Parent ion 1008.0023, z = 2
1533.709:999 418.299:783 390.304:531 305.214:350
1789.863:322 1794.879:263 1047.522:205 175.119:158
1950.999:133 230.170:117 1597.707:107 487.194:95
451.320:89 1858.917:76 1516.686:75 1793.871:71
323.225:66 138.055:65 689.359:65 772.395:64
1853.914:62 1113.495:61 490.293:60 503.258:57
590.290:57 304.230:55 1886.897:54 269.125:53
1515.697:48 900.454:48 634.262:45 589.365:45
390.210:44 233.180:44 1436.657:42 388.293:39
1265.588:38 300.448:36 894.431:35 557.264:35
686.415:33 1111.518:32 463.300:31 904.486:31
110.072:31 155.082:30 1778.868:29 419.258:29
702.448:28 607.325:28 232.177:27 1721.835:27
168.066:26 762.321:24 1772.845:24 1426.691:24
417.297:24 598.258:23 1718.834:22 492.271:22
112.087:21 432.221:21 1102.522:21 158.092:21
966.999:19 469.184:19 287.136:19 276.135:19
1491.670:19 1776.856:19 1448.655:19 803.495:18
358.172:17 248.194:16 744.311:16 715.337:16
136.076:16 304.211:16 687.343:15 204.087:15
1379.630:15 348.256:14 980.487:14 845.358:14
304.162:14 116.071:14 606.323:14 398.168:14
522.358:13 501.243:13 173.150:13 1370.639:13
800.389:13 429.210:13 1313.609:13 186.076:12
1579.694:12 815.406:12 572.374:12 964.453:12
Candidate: (+304.21)-IPGNW(+31.99)FQM(+15.99)VSAQER
Reliability: 90%
Modifications: a TMTpro tag on the N-terminus, dioxidation on W5 and oxidation on M8
Chemical formula: C82[13C]7H136N22[15N]2O27S
Matched intensity: 59%
From protein: Filamin-C (FLNC, Q14315)
Residues: 2160-2173
Assignments: 175.119: y1, 304.162: y2, 432.221: y3, 503.258: y4, 590.290: y5, 689.359: y6, 964.453: y8, 1111.518: y9, 1597.707: y13, 418.299: b1, 572.374: b3, 686.415: b4, 904.486: b5, 158.092: y1-17, 287.136: y2-17, 772.395: y7-64, 900.454: y8-64, 1047.522: y9-64, 1265.588: y10-64, 1379.630: y11-64, 1436.657: y12-64, 1533.709: y13-64, 1579.694: y13-18, 390.304: a1, 269.125: PGN internal, 487.194: PGNW(+31.99) internal, 634.262: PGNW(+31.99)F internal, 762.321: PGNW(+31.99)FQ internal, 112.087: R-17 immonium, 305.214: tag ion

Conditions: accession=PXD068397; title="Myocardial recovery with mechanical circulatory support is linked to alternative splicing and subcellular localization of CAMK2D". The biological source of the sample is Homo sapiens. Protein cleavage by trypsin. MS used: Q Exactive HF-X. Multiply charged fragments may be listed at their singly charged m/z, since the data were charge-deconvoluted.